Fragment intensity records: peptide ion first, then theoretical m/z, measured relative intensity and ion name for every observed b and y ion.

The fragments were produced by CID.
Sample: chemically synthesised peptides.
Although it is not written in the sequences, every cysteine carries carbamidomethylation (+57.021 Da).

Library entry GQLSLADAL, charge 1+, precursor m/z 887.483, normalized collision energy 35
299.171: 1 <b3>
386.203: 1 <b4>
499.287: 9 <b5>
502.287: 5 <y5>
570.325: 18 <b6>
589.319: 8 <y6>
685.352: 27 <b7>
702.403: 10 <y7>
756.389: 100 <b8>

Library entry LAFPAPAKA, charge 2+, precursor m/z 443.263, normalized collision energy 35
185.128: 17 <b2>
218.150: 1 <y2>
277.668: 5 <y6++>
332.197: 36 <b3>
351.203: 99 <y7++>
386.240: 7 <y4>
398.739: 4 <b8++>
429.250: 1 <b4>
457.277: 4 <y5>
500.287: 5 <b5>
554.330: 100 <y6>
668.377: 3 <b7>
701.398: 34 <y7>
772.435: 2 <y8>

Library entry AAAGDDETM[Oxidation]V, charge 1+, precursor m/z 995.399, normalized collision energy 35
366.169: 10 <y3>
386.167: 1 <b5>
495.212: 4 <y4>
501.194: 6 <b6>
610.239: 7 <y5>
630.237: 22 <b7>
725.266: 4 <y6>
731.284: 44 <b8>
782.287: 33 <y7>
853.324: 100 <y8>
878.320: 74 <b9>
924.362: 4 <y9>

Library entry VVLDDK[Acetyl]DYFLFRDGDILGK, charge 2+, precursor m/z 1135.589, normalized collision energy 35
427.255: 3 <b4>
430.302: 32 <y4>
510.777: 2 <y9++>
542.282: 8 <b5>
545.329: 4 <y5>
567.319: 3 <y10++>
602.351: 38 <y6>
640.854: 1 <y11++>
699.353: 3 <b11++>
712.388: 6 <b6>
717.378: 16 <y7>
722.385: 20 <y12++>
779.899: 6 <y13++>
827.415: 30 <b7>
834.917: 4 <b13++>
863.428: 7 <b14++>
864.951: 76 <y14++>
873.479: 35 <y8>
920.941: 28 <b15++>
922.465: 100 <y15++>
979.978: 35 <y16++>
990.478: 9 <b8>
1020.547: 46 <y9>
1034.025: 8 <b17++>
1036.520: 51 <y17++>
1062.536: 6 <b18++>
1086.055: 4 <y18++>
1250.630: 8 <b10>
1280.700: 30 <y11>
1397.699: 9 <b11>
1443.763: 94 <y12>
1553.800: 15 <b12>
1558.790: 23 <y13>
1668.827: 59 <b13>
1725.848: 2 <b14>
1728.896: 11 <y14>
1840.875: 46 <b15>
1843.922: 4 <y15>
1953.959: 20 <b16>
1958.949: 9 <y16>

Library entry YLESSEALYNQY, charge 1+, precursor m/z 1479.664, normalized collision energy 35
424.183: 1 <y3>
493.229: 4 <b4>
580.261: 1 <b5>
587.246: 5 <y4>
700.330: 10 <y5>
709.304: 9 <b6>
771.367: 14 <y6>
780.341: 20 <b7>
893.425: 47 <b8>
900.410: 4 <y7>
987.442: 6 <y8>
1056.488: 59 <b9>
1074.474: 7 <y9>
1170.531: 30 <b10>
1203.516: 6 <y10>
1298.590: 100 <b11>

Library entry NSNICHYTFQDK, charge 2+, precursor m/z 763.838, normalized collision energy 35
262.140: 16 <y2>
316.125: 14 <b3>
363.653: 3 <b6++>
390.198: 14 <y3>
401.193: 11 <y6++>
429.209: 24 <b4>
445.185: 8 <b7++>
469.722: 8 <y7++>
495.709: 8 <b8++>
537.267: 41 <y4>
549.737: 22 <y8++>
569.243: 11 <b9++>
589.240: 22 <b5>
606.279: 30 <y9++>
633.272: 19 <b10++>
638.314: 62 <y5>
663.301: 92 <y10++>
690.786: 30 <b11++>
706.817: 65 <y11++>
726.299: 100 <b6>
801.378: 62 <y6>
889.362: 43 <b7>
938.437: 73 <y7>
990.410: 32 <b8>
1098.467: 97 <y8>
1137.478: 22 <b9>
1211.551: 32 <y9>
1265.537: 27 <b10>
1325.594: 14 <y10>
1380.564: 22 <b11>

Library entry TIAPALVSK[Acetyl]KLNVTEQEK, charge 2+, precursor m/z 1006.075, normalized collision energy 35
404.214: 2 <y3>
454.266: 2 <b5>
533.257: 3 <y4>
567.350: 2 <b6>
634.304: 14 <y5>
639.893: 1 <b12++>
666.419: 3 <b7>
673.370: 2 <y11++>
689.427: 1 <b13++>
722.904: 2 <y12++>
733.373: 6 <y6>
753.451: 1 <b8>
779.446: 2 <y13++>
804.472: 1 <b15++>
814.965: 2 <y14++>
847.416: 16 <y7>
863.491: 100 <y15++>
868.501: 2 <b16++>
899.009: 50 <y16++>
923.556: 3 <b9>
933.023: 4 <b17++>
955.552: 5 <y17++>
960.500: 18 <y8>
1051.651: 2 <b10>
1088.595: 14 <y9>
1164.735: 10 <b11>
1258.700: 8 <y10>
1278.778: 4 <b12>
1345.732: 31 <y11>
1377.846: 9 <b13>
1444.801: 13 <y12>
1478.894: 2 <b14>
1557.885: 3 <y13>
1607.937: 4 <b15>
1628.922: 1 <y14>
1725.974: 5 <y15>
1735.995: 2 <b16>

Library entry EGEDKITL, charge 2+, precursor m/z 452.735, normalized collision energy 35
132.102: 20 <y1>
187.071: 7 <b2>
233.150: 100 <y2>
316.114: 3 <b3>
346.234: 16 <y3>
359.703: 3 <y6++>
387.187: 24 <b7++>
388.213: 9 <y7++>
431.141: 4 <b4>
474.329: 17 <y4>
559.236: 3 <b5>
589.356: 14 <y5>
672.320: 9 <b6>
718.398: 3 <y6>
773.368: 21 <b7>

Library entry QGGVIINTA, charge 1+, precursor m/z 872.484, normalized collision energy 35
305.146: 3 <y3>
342.177: 12 <b4>
418.230: 21 <y4>
455.261: 50 <b5>
531.314: 26 <y5>
568.345: 100 <b6>
630.382: 3 <y6>
682.388: 56 <b7>
687.404: 6 <y7>
744.425: 6 <y8>
783.436: 76 <b8>

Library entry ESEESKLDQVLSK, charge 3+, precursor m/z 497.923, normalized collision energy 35
223.652: 1 <y4++>
234.145: 12 <y2>
287.682: 3 <y5++>
345.195: 7 <y6++>
346.124: 3 <b3>
347.229: 26 <y3>
402.193: 11 <b7++>
446.297: 17 <y4>
459.706: 3 <b8++>
465.785: 42 <y8++>
509.301: 100 <y9++>
574.356: 68 <y5>
629.812: 8 <b11++>
638.343: 13 <y11++>
673.328: 5 <b12++>
689.383: 21 <y6>
690.294: 7 <b6>
802.467: 3 <y7>

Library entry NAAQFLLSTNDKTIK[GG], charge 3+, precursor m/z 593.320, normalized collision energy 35
186.087: 9 <b2>
257.124: 5 <b3>
261.156: 21 <y1>
302.195: 1 <y4++>
359.708: 3 <y5++>
374.240: 6 <y2>
385.183: 5 <b4>
416.730: 3 <y6++>
467.254: 9 <y7++>
475.287: 4 <y3>
510.770: 25 <y8++>
532.251: 11 <b5>
567.312: 34 <y9++>
603.382: 3 <y4>
623.854: 8 <y10++>
645.336: 9 <b6>
652.336: 4 <b12++>
697.388: 30 <y11++>
702.859: 8 <b13++>
718.409: 8 <y5>
758.420: 11 <b7>
759.402: 30 <b14++>
761.417: 57 <y12++>
796.936: 100 <y13++>
832.452: 35 <y6>
845.452: 5 <b8>
933.500: 5 <y7>
946.499: 1 <b9>
1020.532: 4 <y8>
1133.616: 1 <y9>

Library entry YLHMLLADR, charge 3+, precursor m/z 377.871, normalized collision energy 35
175.119: 5 <y1>
181.095: 6 <y3++>
237.637: 14 <y4++>
273.131: 3 <b4++>
277.155: 6 <b2>
290.146: 15 <y2>
294.179: 3 <y5++>
329.673: 20 <b5++>
359.699: 22 <y6++>
361.183: 100 <y3>
386.215: 8 <b6++>
414.214: 7 <b3>
421.733: 2 <b7++>
428.229: 24 <y7++>
474.267: 41 <y4>
479.247: 3 <b8++>
484.771: 28 <y8++>
545.254: 7 <b4>
587.351: 6 <y5>
658.338: 26 <b5>
771.422: 4 <b6>

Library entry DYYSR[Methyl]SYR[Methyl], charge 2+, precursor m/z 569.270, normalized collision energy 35
189.135: 3 <y1>
279.098: 3 <b2>
348.693: 1 <y5++>
352.198: 1 <y2>
430.225: 3 <y6++>
439.230: 5 <y3>
511.756: 100 <y7++>
529.193: 2 <b4>
786.342: 2 <b6>
949.405: 7 <b7>